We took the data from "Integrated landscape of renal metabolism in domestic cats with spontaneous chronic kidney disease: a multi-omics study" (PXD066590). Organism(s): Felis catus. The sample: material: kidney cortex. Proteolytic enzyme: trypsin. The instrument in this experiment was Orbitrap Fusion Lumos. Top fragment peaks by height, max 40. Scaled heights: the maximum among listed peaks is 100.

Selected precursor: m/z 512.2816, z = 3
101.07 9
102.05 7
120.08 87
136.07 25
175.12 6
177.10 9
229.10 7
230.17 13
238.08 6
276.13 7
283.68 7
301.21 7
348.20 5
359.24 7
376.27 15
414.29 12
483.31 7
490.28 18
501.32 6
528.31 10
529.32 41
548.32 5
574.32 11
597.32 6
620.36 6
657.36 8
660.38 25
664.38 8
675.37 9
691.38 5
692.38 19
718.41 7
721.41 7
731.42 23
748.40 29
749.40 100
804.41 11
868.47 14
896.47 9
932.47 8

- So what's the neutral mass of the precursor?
  With 1.00728 as the proton mass, (m/z − 1.00728) × 3 = 1533.823 Da.

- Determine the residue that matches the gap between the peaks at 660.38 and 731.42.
  The residue mass of alanine (A) is 71.04, which matches the gap of 71.04.

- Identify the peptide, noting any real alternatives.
  [+229.1629]-AIC[+57.0215]TEAGLMALR
Conf.: 99%

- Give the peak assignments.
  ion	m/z
y1 +R	175.12
y3 +AL	359.24
y4 +M	490.28
y6 +GL	660.38
y7 +A	731.42
b1 +[+229.1629]-A	301.21
b2 +I	414.29
b3 +C[+57.0215]	574.32
b4 +T	675.37
b5 +E	804.41
b7 +AG	932.47
b4-H2O	657.36
imm. E	102.05
whole tag	230.17

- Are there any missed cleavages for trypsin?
  None present.

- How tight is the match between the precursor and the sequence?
  Theoretical m/z = 512.2809, thus error = +1.3 ppm.

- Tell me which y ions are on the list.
  y1, y3, y4, y6 and y7.